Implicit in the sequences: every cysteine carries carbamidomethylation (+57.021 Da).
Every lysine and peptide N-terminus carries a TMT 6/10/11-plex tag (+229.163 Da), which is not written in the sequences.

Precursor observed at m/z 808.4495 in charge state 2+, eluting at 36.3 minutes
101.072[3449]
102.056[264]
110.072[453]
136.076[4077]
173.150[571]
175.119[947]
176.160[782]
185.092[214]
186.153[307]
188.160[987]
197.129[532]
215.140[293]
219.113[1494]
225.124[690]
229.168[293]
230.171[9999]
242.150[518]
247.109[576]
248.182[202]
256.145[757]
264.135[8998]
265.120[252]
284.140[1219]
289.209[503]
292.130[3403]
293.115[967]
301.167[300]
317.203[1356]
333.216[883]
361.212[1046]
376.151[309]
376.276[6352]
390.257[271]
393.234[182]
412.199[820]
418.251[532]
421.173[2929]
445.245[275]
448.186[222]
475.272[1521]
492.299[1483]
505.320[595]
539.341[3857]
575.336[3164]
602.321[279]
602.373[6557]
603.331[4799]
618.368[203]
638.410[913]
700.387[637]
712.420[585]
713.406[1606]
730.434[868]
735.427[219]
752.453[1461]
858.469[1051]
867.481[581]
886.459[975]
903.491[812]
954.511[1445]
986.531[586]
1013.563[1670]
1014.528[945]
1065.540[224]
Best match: STGQPWQPEK
How sure: secure
Close rivals: none
Mass error: +4.5 ppm
Matched intensity: 52%
Bonds covered: 9 of 9
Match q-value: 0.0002
From protein: Nesprin-1 (Syne1, Q6ZWR6)
Organism: Mus musculus
Measured neutral mass: 1614.884 Da
Order taken from the database: none
Fragment assignments:
101.072[3449] (Q immonium)
102.056[264] (E immonium)
110.072[453] (none)
136.076[4077] (none)
173.150[571] (none)
175.119[947] (none)
176.160[782] (none)
185.092[214] (none)
186.153[307] (none)
188.160[987] (none)
197.129[532] (none)
215.140[293] (none)
219.113[1494] (none)
225.124[690] (none)
229.168[293] (none)
230.171[9999] (tag ion)
242.150[518] (none)
247.109[576] (none)
248.182[202] (none)
256.145[757] (none)
264.135[8998] (none)
265.120[252] (none)
284.140[1219] (none)
289.209[503] (a1+)
292.130[3403] (none)
293.115[967] (none)
301.167[300] (none)
317.203[1356] (b1+)
333.216[883] (none)
361.212[1046] (none)
376.151[309] (none)
376.276[6352] (y1+)
390.257[271] (a2+)
393.234[182] (none)
412.199[820] (int. QPW)
418.251[532] (b2+)
421.173[2929] (none)
445.245[275] (none)
448.186[222] (none)
475.272[1521] (b3+)
492.299[1483] (none)
505.320[595] (y2+)
539.341[3857] (none)
575.336[3164] (a4+)
602.321[279] (none)
602.373[6557] (y3+)
603.331[4799] (b4+)
618.368[203] (none)
638.410[913] (none)
700.387[637] (b5+)
712.420[585] (y4-H2O+)
713.406[1606] (y4-NH3+)
730.434[868] (y4+)
735.427[219] (none)
752.453[1461] (none)
858.469[1051] (a6+)
867.481[581] (none)
886.459[975] (b6+)
903.491[812] (none)
954.511[1445] (none)
986.531[586] (a7+)
1013.563[1670] (y6+)
1014.528[945] (b7+)
1065.540[224] (none)

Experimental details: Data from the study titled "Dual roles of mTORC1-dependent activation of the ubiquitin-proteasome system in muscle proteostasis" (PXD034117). Organism: Mus musculus. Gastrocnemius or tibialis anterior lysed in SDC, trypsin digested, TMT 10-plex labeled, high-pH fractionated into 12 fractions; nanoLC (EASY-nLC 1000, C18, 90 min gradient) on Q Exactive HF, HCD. The proteins underwent trypsin digestion. Recorded on Q Exactive HF.